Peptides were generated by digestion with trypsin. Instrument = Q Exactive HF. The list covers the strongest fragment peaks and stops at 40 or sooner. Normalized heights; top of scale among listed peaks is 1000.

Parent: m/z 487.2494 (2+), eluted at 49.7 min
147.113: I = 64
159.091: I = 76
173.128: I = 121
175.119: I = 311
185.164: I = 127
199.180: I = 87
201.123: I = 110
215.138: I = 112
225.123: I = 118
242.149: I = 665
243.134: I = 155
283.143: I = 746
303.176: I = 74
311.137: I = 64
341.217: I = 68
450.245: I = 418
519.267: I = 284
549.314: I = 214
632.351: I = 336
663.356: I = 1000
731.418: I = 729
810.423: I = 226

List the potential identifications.
YFNVFGAR - 99%

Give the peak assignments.
m/z 175.119: y1
m/z 283.143: a2
m/z 303.176: y3
m/z 311.137: b2
m/z 450.245: y4
m/z 549.314: y5
m/z 663.356: y6
m/z 810.423: y7

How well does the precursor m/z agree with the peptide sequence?
Expected m/z 487.2482; deviation +2.6 ppm.